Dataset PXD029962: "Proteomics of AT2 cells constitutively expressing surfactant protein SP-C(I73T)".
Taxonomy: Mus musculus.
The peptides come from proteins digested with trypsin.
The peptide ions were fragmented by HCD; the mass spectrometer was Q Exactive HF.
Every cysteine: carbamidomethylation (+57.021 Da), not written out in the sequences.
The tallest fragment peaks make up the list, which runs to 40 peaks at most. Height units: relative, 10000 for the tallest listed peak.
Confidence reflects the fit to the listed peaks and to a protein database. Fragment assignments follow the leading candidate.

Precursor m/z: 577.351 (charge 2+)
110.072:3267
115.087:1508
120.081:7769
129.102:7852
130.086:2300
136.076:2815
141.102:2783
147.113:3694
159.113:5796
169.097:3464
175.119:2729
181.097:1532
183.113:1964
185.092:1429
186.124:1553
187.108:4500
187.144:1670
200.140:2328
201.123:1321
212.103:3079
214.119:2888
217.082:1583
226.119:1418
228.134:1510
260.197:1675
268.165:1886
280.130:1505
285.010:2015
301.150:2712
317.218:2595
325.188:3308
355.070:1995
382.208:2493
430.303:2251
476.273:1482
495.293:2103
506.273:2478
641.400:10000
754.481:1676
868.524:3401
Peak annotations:
ion	m/z
y1	147.113
y2	260.197
y3	317.218
y4	430.303
y6	641.400
y7	754.481
y8	868.524
b2	187.108
y1-H2O	129.102
y1-NH3	130.086
b2-H2O	169.097
b3-H2O	268.165
b4-H2O	382.208
b5-H2O	495.293
a2	159.113
internal-VN-CO	186.124
internal-NL-CO	200.140
internal-PN	212.103
internal-VN	214.119
internal-NL	228.134
internal-SVN	301.150
internal-NLP	325.188
Top hit: VSVNLPNIGIK (0.99)
Mods: none | Explained intensity: 64% | Taxon: Mus musculus | Measured neutral mass: 1152.687 Da | Residues the ladder does not order: V1-S2, P6-N7